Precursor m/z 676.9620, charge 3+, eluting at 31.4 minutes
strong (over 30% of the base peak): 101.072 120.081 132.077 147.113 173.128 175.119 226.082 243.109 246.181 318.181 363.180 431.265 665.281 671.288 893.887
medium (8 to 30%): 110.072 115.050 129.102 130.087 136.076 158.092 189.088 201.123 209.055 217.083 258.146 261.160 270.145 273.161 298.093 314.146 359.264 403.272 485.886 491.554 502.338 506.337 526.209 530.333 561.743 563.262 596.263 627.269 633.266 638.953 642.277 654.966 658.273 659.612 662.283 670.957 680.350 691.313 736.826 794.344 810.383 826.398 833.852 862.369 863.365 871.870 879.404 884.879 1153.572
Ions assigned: 671.288 = parent-NH3 3+ | 243.109 = b2 | 175.119 = y1 | 363.180 = y3 | 893.887 = y16 2+ | 226.082 = b2-NH3 | 101.072 = immonium Q | 879.404 = y8 | 314.146 = b3 | 596.263 = y16 3+ | 670.957 = parent-H2O 3+ | 794.344 = y14 2+ | 884.879 = y16-H2O 2+ | 158.092 = y1-NH3 | 691.313 = y6 | 563.262 = y5 | 862.369 = y8-NH3
Leading candidate: NQAQDLSQQVSTQAEGMR and a calcium ion in place of two protons (+37.947 Da), position not fixed by the fragments [low]
Observed mass: 2027.864 Da

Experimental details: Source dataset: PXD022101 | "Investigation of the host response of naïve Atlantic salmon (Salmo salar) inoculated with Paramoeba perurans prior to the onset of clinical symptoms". The sample under study is from Salmo salar. Recorded for this sample: material: blood serum. Peptides were generated by digestion with trypsin. The instrument was Q Exactive, and the fragmentation method was HCD.